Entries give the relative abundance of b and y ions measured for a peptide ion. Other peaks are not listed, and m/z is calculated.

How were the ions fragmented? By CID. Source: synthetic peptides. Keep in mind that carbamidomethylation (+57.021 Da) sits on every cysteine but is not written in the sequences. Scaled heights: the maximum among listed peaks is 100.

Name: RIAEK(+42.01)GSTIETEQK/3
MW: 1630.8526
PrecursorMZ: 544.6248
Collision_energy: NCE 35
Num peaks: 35
171.118 1 b(3)^2
235.640 8 b(4)^2
270.192 2 b(2)
275.171 8 y(2)
317.656 2 y(5)^2
320.692 15 b(5)^2
341.230 6 b(3)
349.203 26 b(6)^2
374.198 18 y(6)^2
392.719 20 b(7)^2
404.214 16 y(3)
424.722 10 y(7)^2
443.243 19 b(8)^2
468.238 7 y(8)^2
470.272 7 b(4)
496.748 6 y(9)^2
499.785 52 b(9)^2
505.262 39 y(4)
564.306 43 b(10)^2
581.801 2 y(10)^2
614.830 38 b(11)^2
634.304 100 y(5)
640.378 8 b(5)
646.322 2 y(11)^2
679.352 14 b(12)^2
681.841 1 y(12)^2
697.399 24 b(6)
743.381 47 b(13)^2
747.388 45 y(6)
784.431 12 b(7)
848.436 14 y(7)
885.479 15 b(8)
935.468 2 y(8)
992.490 5 y(9)
998.563 1 b(9)

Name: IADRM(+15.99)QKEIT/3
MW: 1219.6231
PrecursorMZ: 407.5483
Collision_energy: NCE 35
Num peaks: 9
120.066 2 y(1)
185.128 7 b(2)
430.226 2 b(7)^2
461.245 4 y(7)^2
490.287 1 y(4)
494.748 9 b(8)^2
518.758 84 y(8)^2
551.290 49 b(9)^2
554.277 100 y(9)^2

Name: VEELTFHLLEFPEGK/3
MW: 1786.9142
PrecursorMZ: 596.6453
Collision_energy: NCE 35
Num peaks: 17
229.118 23 b(2)
358.161 7 b(3)
428.714 2 b(7)^2
430.230 7 y(4)
466.758 2 y(8)^2
471.245 7 b(4)
535.287 2 y(9)^2
541.798 7 b(9)^2
577.298 9 y(5)
608.822 5 y(10)^2
659.346 18 y(11)^2
706.341 14 y(6)
715.888 39 y(12)^2
780.409 100 y(13)^2
819.425 7 y(7)
844.930 48 y(14)^2
932.509 5 y(8)

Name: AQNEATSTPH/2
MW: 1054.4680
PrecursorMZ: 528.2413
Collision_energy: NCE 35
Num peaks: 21
156.077 39 y(1)
200.103 46 b(2)
253.130 32 y(2)
271.632 4 y(5)^2
307.151 4 y(6)^2
314.146 11 b(3)
354.177 39 y(3)
371.672 7 y(7)^2
428.693 32 y(8)^2
441.209 89 y(4)
443.188 64 b(4)
492.723 68 y(9)^2
514.226 46 b(5)
542.257 71 y(5)
613.294 82 y(6)
615.273 39 b(6)
702.305 39 b(7)
742.337 43 y(7)
803.353 32 b(8)
856.380 100 y(8)
900.406 29 b(9)

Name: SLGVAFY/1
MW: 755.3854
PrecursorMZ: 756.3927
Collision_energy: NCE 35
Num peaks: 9
258.145 2 b(3)
329.150 15 y(2)
357.213 14 b(4)
400.187 23 y(3)
428.250 35 b(5)
499.255 4 y(4)
556.277 28 y(5)
575.319 100 b(6)
669.361 2 y(6)

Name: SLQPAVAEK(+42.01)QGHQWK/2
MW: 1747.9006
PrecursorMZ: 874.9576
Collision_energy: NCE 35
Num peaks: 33
329.182 2 b(3)
333.192 4 y(2)
426.235 2 b(4)
461.251 4 y(3)
483.766 1 b(9)^2
497.272 3 b(5)
541.773 1 y(8)^2
577.291 2 y(9)^2
596.340 8 b(6)
598.310 4 y(4)
626.825 4 y(10)^2
655.331 13 y(5)
662.344 2 y(11)^2
667.377 4 b(7)
708.865 3 b(13)^2
710.870 100 y(12)^2
774.900 11 y(13)^2
783.390 9 y(6)
796.420 4 b(8)
801.905 4 b(14)^2
831.442 6 y(14)^2
953.495 10 y(7)
966.525 4 b(9)
1082.538 15 y(8)
1094.584 5 b(10)
1151.605 4 b(11)
1153.575 39 y(9)
1252.643 9 y(10)
1288.664 7 b(12)
1323.680 4 y(11)
1416.723 7 b(13)
1420.733 39 y(12)
1602.802 4 b(14)

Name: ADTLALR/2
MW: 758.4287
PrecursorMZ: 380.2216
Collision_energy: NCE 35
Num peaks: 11
175.119 10 y(1)
187.071 30 b(2)
287.190 26 y(5)^2
288.203 39 y(2)
344.703 3 y(6)^2
359.240 100 y(3)
401.203 19 b(4)
472.324 38 y(4)
573.372 71 y(5)
585.324 7 b(6)
688.399 2 y(6)

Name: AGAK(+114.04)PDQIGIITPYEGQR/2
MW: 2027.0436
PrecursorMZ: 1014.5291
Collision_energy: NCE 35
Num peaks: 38
360.199 7 y(3)
442.241 32 b(4)
476.746 1 b(9)^2
489.242 5 y(4)
539.294 2 b(5)
567.301 2 y(10)^2
589.830 1 b(11)^2
623.843 4 y(11)^2
640.354 2 b(12)^2
652.305 4 y(5)
654.321 9 b(6)
688.880 3 b(13)^2
749.358 100 y(6)
770.412 16 b(14)^2
782.379 11 b(7)
793.912 7 y(14)^2
834.933 2 b(15)^2
850.405 100 y(7)
863.444 2 b(16)^2
895.463 47 b(8)
914.981 24 y(15)^2
927.473 3 b(17)^2
950.500 15 y(16)^2
952.485 14 b(9)
963.489 49 y(8)
979.010 12 y(17)^2
1065.569 27 b(10)
1076.573 12 y(9)
1133.595 66 y(10)
1178.653 61 b(11)
1246.679 13 y(11)
1279.700 54 b(12)
1374.738 16 y(12)
1489.765 2 y(13)
1539.817 3 b(14)
1586.817 95 y(14)
1668.859 7 b(15)
1853.939 4 b(17)

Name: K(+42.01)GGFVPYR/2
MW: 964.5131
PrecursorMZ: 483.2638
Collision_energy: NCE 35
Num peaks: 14
175.119 2 y(1)
228.134 7 b(2)
285.156 10 b(3)
338.182 3 y(2)
398.211 2 y(7)^2
432.224 19 b(4)
435.235 100 y(3)
531.293 42 b(5)
534.303 27 y(4)
628.345 2 b(6)
681.372 9 y(5)
738.393 20 y(6)
791.409 2 b(7)
795.415 12 y(7)

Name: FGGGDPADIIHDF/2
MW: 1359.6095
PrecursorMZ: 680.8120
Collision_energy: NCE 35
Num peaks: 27
205.097 2 b(2)
262.119 2 b(3)
281.113 2 y(2)
319.140 2 b(4)
418.172 14 y(3)
434.167 47 b(5)
464.232 9 y(8)^2
521.746 1 y(9)^2
531.256 14 y(4)
540.759 5 b(11)^2
550.256 1 y(10)^2
578.767 4 y(11)^2
598.273 22 b(12)^2
602.257 10 b(7)
607.278 8 y(12)^2
644.340 16 y(5)
717.284 10 b(8)
759.367 10 y(6)
830.368 14 b(9)
927.457 100 y(8)
943.452 11 b(10)
1042.484 5 y(9)
1080.511 3 b(11)
1099.505 4 y(10)
1156.527 6 y(11)
1195.538 2 b(12)
1213.548 3 y(12)

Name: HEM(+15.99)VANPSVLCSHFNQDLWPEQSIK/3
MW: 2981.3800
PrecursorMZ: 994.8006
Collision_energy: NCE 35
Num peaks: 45
347.229 2 y(3)
398.176 1 b(7)^2
414.144 2 b(3)
441.692 2 b(8)^2
475.287 6 y(4)
513.213 6 b(4)
584.250 6 b(5)
604.330 2 y(5)
671.300 1 b(12)^2
698.293 21 b(6)
701.383 98 y(6)
739.829 6 b(13)^2
752.875 2 y(12)^2
795.345 2 b(7)
813.364 14 b(14)^2
821.405 9 y(13)^2
864.921 11 y(14)^2
870.385 9 b(15)^2
882.377 5 b(8)
887.462 25 y(7)
934.414 14 b(16)^2
944.936 6 y(15)^2
981.446 9 b(9)
1000.546 7 y(8)
1001.478 6 y(16)^2
1048.470 37 b(18)^2
1051.012 4 y(17)^2
1094.530 9 b(10)
1115.573 11 y(9)
1141.510 100 b(19)^2
1143.055 65 y(19)^2
1200.076 21 y(20)^2
1235.595 35 y(21)^2
1243.632 6 y(10)
1254.561 15 b(11)
1285.129 6 y(22)^2
1318.586 12 b(22)^2
1341.593 6 b(12)
1357.675 21 y(11)
1358.646 53 y(23)^2
1362.103 2 b(23)^2
1418.645 6 b(24)^2
1478.651 1 b(13)
1504.743 12 y(12)
1728.834 2 y(14)

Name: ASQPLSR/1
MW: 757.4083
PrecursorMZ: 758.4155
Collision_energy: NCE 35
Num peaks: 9
262.151 10 y(2)
287.135 6 b(3)
375.235 4 y(3)
384.188 12 b(4)
472.288 100 y(4)
497.272 18 b(5)
584.304 14 b(6)
600.346 18 y(5)
687.378 8 y(6)

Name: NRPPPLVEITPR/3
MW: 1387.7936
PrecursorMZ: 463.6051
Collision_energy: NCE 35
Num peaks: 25
175.119 2 y(1)
187.113 1 y(3)^2
233.132 4 b(4)^2
243.655 2 y(4)^2
271.151 6 b(2)
272.172 16 y(2)
281.658 11 b(5)^2
308.177 15 y(5)^2
338.200 23 b(6)^2
357.711 44 y(6)^2
373.219 51 y(3)
387.735 100 b(7)^2
452.256 73 b(8)^2
486.303 48 y(4)
508.798 52 b(9)^2
559.322 12 b(10)^2
559.832 18 y(10)^2
607.848 2 b(11)^2
615.346 65 y(5)
637.883 2 y(11)^2
675.394 42 b(6)
714.414 12 y(6)
774.462 17 b(7)
827.499 1 y(7)
903.505 7 b(8)